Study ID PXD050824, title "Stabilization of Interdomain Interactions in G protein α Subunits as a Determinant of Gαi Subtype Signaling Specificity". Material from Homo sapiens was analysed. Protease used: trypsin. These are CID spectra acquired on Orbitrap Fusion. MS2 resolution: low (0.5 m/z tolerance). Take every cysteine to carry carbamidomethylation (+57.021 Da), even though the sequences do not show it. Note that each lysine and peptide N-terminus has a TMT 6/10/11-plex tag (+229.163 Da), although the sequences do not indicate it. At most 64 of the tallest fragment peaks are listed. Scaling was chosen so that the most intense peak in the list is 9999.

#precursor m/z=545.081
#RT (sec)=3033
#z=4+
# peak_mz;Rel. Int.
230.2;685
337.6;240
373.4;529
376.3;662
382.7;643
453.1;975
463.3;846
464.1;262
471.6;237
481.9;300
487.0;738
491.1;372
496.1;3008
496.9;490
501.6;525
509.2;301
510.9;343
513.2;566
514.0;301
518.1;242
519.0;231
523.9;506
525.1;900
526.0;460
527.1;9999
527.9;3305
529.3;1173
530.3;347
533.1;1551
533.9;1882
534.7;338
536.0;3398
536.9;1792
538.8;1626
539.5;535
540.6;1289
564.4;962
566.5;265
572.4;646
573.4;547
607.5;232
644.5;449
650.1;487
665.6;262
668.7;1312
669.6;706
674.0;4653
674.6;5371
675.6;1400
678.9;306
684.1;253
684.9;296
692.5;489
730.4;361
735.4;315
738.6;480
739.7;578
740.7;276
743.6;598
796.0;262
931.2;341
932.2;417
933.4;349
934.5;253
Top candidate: KSNKPNEQTSK 0.99
Mods: only the fixed ones; Chemical formula: C83[13C]16H169N21[15N]4O28; Bond coverage: 7 of 10; Protein: Breast cancer type 1 susceptibility protein (BRCA1, P38398); Organism: Homo sapiens; Measured neutral mass: 2176.295 Da
Explained peaks:
ion	m/z
y1	376.3
b6^3+	453.1
y2	463.3
y2 iso1	464.1
b7^3+	496.1
b8^3+	538.8
precursor-18^4+	540.6
y3	564.4
b2	674.6
b2 iso1	675.6
y4	692.5
y10^2+	796.0